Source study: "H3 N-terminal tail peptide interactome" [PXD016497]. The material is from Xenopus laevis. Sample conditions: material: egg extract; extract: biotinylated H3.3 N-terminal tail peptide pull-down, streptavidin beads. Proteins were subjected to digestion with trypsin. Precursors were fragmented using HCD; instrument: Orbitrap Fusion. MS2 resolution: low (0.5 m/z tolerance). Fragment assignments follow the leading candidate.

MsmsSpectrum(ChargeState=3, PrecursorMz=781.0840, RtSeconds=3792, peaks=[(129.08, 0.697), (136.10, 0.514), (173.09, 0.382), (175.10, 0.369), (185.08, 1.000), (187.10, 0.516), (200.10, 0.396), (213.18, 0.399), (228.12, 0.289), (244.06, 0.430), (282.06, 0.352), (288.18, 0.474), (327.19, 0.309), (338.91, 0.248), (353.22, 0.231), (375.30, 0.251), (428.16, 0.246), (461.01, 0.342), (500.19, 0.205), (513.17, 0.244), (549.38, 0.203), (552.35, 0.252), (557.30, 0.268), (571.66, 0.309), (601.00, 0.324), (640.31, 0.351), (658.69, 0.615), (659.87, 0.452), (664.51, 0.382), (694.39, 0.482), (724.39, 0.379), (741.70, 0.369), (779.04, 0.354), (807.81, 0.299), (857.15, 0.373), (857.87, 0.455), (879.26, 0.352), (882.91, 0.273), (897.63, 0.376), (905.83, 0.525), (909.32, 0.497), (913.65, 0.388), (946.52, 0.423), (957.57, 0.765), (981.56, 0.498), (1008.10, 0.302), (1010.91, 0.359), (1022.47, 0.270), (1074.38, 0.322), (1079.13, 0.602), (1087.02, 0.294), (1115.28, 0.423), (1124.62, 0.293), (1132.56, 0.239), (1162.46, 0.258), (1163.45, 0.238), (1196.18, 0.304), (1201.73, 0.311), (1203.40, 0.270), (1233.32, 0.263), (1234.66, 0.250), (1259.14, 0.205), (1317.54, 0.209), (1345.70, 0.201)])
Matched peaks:
y1 +R: 175.10
y2 +L: 288.18
y8: 946.52
y9 +K: 1074.38
y10 +E: 1203.40
y11^2 +L: 658.69
y12^2 +A: 694.39
y14^2 +NL: 807.81
y15^2 +V: 857.87
y17^2 +AE: 957.57
y20^2 +SGV: 1079.13
b2 +LA: 185.08
b5 +SGV: 428.16
b11^2: 513.17
y4-NH3: 500.19
a3: 244.06
Shortlist:
1. LASGVAEVNLALEKDDAQQTLR: confident, 99%
Mods: none; Molecular formula: C99H169N29O36; Theoretical neutral mass: 2340.2285 Da; Error: +0.7 ppm; Explained intensity: 31%; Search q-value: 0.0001; From protein: Ras GTPase-activating-like protein IQGAP2 isoform X1 (iqgap2.L, A0A1L8I203); Location: 622-643; Order not fixed by the main ion series: L1-A2, S3-V5, A6-E7, N9-L10, D15-T20